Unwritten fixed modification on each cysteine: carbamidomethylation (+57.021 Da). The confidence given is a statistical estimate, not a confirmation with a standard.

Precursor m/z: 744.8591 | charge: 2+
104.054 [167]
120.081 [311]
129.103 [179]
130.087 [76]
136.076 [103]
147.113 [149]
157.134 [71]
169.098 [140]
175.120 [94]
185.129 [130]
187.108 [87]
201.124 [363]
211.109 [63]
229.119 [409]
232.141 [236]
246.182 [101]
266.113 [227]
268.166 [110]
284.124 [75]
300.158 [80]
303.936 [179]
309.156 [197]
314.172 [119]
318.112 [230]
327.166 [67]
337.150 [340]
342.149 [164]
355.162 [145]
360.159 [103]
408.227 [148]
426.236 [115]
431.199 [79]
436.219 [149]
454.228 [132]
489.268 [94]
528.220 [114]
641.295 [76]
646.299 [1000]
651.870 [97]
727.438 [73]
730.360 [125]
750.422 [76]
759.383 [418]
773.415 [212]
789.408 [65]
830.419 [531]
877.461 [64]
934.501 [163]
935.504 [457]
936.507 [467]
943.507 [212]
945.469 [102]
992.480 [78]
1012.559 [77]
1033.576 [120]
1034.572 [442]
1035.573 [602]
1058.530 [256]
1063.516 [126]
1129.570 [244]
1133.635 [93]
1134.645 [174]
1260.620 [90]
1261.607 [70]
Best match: EVMADLALPMADGR - 90%
Chemical formula: C62H105N17O21S2; Matched intensity: 40%; Bonds covered: 9 of 13; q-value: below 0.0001; Precursor neutral mass: 1487.704 Da; Residues the ladder does not order: E1-V2, P9-D12
Peak annotations: 104.054 [imm(M)]; 175.120 [y1]; 201.124 [a2]; 211.109 [b2-H2O]; 229.119 [b2]; 232.141 [y2]; 300.158 [internal ADL]; 318.112 [internal MAD]; 342.149 [b3-H2O]; 360.159 [b3]; 431.199 [b4]; 641.295 [b6-H2O]; 646.299 [y6]; 759.383 [y7]; 830.419 [y8]; 943.507 [y9]; 1058.530 [y10]; 1129.570 [y11]; 1260.620 [y12]

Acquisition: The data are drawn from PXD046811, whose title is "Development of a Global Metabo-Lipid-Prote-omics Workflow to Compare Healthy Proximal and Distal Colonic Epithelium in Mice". This one is from Mus musculus. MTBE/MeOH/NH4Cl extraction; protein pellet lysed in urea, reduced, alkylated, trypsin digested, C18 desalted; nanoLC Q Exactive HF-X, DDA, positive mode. Enzyme: trypsin. Run on Q Exactive HF-X, fragmented with HCD.